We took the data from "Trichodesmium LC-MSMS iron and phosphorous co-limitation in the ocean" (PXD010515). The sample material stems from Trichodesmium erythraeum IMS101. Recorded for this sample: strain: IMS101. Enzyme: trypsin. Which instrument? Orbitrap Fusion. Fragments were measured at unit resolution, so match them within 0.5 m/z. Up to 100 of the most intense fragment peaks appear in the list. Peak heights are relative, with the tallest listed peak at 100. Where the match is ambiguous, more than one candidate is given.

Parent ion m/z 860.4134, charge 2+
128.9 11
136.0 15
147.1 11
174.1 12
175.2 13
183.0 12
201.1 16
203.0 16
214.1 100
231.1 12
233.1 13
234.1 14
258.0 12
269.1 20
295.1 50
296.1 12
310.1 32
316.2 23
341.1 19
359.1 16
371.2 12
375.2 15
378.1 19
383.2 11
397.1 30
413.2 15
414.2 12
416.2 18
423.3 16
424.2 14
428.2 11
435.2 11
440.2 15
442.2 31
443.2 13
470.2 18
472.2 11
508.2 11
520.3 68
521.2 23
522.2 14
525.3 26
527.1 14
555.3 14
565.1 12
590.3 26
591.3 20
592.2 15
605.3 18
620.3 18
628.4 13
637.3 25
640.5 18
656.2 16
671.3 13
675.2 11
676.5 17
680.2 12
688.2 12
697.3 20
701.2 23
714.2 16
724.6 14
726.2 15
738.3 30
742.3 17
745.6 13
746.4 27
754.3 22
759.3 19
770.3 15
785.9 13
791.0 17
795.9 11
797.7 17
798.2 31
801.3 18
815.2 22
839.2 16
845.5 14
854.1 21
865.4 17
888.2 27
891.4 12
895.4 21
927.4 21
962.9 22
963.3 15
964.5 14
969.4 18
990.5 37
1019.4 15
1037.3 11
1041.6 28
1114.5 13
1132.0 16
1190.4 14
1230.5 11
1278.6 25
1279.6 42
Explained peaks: [(147.1, "y1"), (310.1, "y2"), (423.3, "y3"), (520.3, "y4"), (754.3, "y6"), (1278.6, "y11"), (295.1, "b2"), (442.2, "b3"), (865.4, "y7-NH3"), (1279.6, "b11-H2O"), (136.0, "imm. Y"), (443.2, "b3 iso1")]
First choice: FM(ox)FPGNQQYAPIYK
Reliability: 0.99
Monoisotopic mass: 1718.8127 Da | Precursor mass error: -0.2 ppm | Share of listed intensity explained: 18% | Bond coverage: 7 of 13 | Protein: ABC transporter related (Tery_0299, Q119P6) | Protein positions: 431-444 | Organism: Trichodesmium erythraeum | Measured neutral mass: 1718.812 Da | Residues the ladder does not order: F1-M2, P4-Q8, Y9-A10